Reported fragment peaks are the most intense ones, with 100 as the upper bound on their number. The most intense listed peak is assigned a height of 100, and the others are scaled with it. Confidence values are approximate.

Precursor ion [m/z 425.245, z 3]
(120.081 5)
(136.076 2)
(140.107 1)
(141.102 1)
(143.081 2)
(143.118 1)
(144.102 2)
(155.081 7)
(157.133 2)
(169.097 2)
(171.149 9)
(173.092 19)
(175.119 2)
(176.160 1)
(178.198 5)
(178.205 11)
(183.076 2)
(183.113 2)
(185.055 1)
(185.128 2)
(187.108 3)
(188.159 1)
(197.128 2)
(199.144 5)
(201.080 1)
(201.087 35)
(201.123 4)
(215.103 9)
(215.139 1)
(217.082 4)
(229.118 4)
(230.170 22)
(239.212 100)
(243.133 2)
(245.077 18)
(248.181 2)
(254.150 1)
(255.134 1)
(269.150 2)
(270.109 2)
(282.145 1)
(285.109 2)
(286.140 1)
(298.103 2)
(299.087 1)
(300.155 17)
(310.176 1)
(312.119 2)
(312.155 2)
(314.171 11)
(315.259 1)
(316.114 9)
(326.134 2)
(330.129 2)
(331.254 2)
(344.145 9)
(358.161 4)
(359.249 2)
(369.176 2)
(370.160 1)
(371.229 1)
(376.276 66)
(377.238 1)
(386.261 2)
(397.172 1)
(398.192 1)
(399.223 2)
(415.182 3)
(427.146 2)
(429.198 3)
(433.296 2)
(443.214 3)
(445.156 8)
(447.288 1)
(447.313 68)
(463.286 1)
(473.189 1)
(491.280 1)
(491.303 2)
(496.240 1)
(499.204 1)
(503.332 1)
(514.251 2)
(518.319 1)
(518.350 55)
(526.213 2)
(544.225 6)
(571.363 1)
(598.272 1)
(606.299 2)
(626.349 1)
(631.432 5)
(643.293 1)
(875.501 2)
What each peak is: {"376.276": "y_1 +K[TMT6plex]", "447.313": "y_2 +A", "518.350": "y_3 +A", "631.432": "y_4 +I", "875.501": "y_6 +DE", "201.087": "b_2 +AE", "300.155": "b_3 +V", "399.223": "b_4 +V", "514.251": "b_5 +D", "643.293": "b_6 +E", "359.249": "y_1-NH3", "183.076": "b_2-H2O", "282.145": "b_3-H2O", "496.240": "b_5-H2O", "173.092": "a_2", "371.229": "a_4", "143.081": "internal AA", "157.133": "internal IA-CO", "171.149": "internal VV-CO", "185.128": "internal IA", "187.108": "internal VD-CO", "199.144": "internal VV", "201.123": "internal EV-CO", "215.103": "internal VD", "215.139": "internal EI-CO", "217.082": "internal DE-CO", "229.118": "internal EV", "243.133": "internal EI", "245.077": "internal DE", "314.171": "internal VVD", "326.134": "internal VDE-H2O", "344.145": "internal VDE", "358.161": "internal DEI", "429.198": "internal DEIA", "443.214": "internal EVVD", "230.170": "whole tag"}
Match: AEVVDEIAAK[TMT6plex] (99%)
Modified residues: a TMT 6/10/11-plex tag on K10
Monoisotopic mass: 1272.7128 Da
Matched intensity: 64%
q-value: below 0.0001
From protein: Nuclear protein localization protein 4 homolog (Nploc4, P60670)
Neutral mass: 1272.713 Da

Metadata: Taxon: Mus musculus. Sample details: run type: fraction series; material: liver; genotype: Hlcs floxed; time: 24 h fasted; tmt mix: eGFP-injected control and iCre-injected Hlcs liver knockout; fraction: 3. Digestion: trypsin. Spectra were acquired by HCD fragmentation; the instrument was Orbitrap Fusion Lumos.